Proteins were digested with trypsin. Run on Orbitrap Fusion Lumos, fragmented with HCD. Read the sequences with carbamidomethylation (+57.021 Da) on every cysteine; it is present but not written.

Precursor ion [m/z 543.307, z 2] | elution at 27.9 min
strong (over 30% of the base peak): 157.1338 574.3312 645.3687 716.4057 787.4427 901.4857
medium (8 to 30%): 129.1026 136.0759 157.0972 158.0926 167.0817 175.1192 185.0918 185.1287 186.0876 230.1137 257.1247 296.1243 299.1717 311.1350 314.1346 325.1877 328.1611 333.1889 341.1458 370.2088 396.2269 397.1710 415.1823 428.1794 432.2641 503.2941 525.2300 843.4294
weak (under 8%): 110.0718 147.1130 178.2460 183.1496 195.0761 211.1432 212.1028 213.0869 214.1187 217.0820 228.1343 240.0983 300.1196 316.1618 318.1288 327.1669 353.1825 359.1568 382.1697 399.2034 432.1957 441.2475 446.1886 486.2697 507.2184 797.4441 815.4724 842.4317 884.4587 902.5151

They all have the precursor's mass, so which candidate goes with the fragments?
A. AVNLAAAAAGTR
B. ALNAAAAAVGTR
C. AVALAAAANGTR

B, namely ALNAAAAAVGTR. b and y ions matched in the spectrum: 2 for A, 12 for B and 2 for C.

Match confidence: confident
Matched peaks: 175.1192 is y1 | 333.1889 is y3 | 503.2941 is y5 | 574.3312 is y6 | 645.3687 is y7 | 716.4057 is y8 | 787.4427 is y9 | 901.4857 is y10 | 185.1287 is b2 | 299.1717 is b3 | 370.2088 is b4 | 441.2475 is b5 | 158.0926 is y1-NH3 | 316.1618 is y3-NH3 | 486.2697 is y5-NH3 | 884.4587 is y10-NH3 | 353.1825 is b4-NH3 | 157.1338 is a2 | 129.1026 is internal VG-CO | 157.0972 is internal VG | 186.0876 is internal NA | 214.1187 is internal AAA | 228.1343 is internal LN | 257.1247 is internal NAA | 328.1611 is internal NAAA